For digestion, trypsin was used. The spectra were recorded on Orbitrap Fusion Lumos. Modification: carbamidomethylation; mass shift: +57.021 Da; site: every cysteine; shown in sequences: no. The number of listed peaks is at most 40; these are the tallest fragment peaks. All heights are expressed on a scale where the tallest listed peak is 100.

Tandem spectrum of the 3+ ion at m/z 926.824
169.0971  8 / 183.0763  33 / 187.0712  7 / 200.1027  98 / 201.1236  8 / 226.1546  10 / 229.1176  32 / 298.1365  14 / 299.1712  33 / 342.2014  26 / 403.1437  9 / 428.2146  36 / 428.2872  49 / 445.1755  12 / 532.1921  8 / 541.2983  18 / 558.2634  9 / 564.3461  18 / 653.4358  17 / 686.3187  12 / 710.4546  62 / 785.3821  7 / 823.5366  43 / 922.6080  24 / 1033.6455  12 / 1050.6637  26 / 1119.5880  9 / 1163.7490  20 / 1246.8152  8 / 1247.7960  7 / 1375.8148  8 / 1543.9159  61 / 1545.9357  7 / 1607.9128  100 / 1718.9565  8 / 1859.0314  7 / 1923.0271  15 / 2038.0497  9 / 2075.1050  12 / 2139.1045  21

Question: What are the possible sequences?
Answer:
1. AQVEIVTDGEEPAEM(+15.99)IQVLGPKPALK (confidence 0.99)

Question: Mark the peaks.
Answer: y15 (1607.91) | b2 (200.10) | y7 (710.45) | y15-CH4SO (1543.92) | y4 (428.29) | y8 (823.54) | b4 (428.21) | b2-NH3 (183.08) | b3 (299.17) | internal VE (229.12) | y10 (1050.66) | internal VEI (342.20) | y9 (922.61) | y20 (2139.10) | y11 (1163.75) | b5 (541.30) | y6 (653.44) | y18 (1923.03) | y10-NH3 (1033.65) | internal PAEM(+15.99)IQ (686.32) | internal PAEM(+15.99) (445.18) | y20-CH4SO (2075.11) | internal PK (226.15) | internal TDGE (403.14) | y21++ (1119.59) | y19 (2038.05) | y16-H2O (1718.96) | internal VT (201.12) | internal PA (169.10) | y18-CH4SO (1859.03) | internal GE (187.07)

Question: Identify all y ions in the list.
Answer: y4, y6, y7, y8, y9, y10, y11, y15, y18, y19, y20 and y21.

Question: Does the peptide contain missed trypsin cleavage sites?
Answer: No, none.

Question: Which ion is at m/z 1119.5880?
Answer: The ion y21++ gives the peak at m/z 1119.5880; it corresponds to the last 21 residues (VTDGEEPAEMIQVLGPKPALK), charge 2+.

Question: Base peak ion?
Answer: m/z 1607.9128: y15, the last 15 residues (PAEMIQVLGPKPALK), charge 1+.